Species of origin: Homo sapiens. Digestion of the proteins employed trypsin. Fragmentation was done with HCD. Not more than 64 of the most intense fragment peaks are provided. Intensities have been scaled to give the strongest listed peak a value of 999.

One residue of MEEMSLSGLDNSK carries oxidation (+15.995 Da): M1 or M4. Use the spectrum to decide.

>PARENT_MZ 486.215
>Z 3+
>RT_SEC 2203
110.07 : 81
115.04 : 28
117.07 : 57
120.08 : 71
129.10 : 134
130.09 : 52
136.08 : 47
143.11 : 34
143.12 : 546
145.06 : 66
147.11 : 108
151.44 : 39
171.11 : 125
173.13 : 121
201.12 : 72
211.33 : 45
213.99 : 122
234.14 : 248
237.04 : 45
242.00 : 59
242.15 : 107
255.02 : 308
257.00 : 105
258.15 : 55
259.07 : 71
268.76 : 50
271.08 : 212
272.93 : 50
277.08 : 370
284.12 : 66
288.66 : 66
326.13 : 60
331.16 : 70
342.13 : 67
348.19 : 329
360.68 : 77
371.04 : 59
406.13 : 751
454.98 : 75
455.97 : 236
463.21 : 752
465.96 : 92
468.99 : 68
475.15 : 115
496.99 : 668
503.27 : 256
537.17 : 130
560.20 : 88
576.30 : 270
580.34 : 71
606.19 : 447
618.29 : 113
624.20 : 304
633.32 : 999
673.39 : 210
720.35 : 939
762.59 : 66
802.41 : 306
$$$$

Modification site M1, peptide M(+15.99)EEMSLSGLDNSK. A modification at M1 accounts for b2 at 277.08 and b3 at 406.13, whereas one at M4 does not.

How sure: 0.99
Interpreted peaks: y6 at 633.32, y7 at 720.35, y4 at 463.21, b3 at 406.13, internal GL-CO at 143.12, b5-H2O at 606.19, b2 at 277.08, y3 at 348.19, b5 at 624.20, y5 at 576.30, y2 at 234.14, y1-H2O at 129.10, b4 at 537.17, internal GL at 171.11, internal SL-CO at 173.13, y1 at 147.11, b5-CH4SO at 560.20, y7++ at 360.68, internal SL at 201.12, b2-H2O at 259.07, y3-NH3 at 331.16, b3-CH4SO at 342.13, y5++ at 288.66, internal SG at 145.06, internal SG-CO at 117.07, internal LSG at 258.15, y1-NH3 at 130.09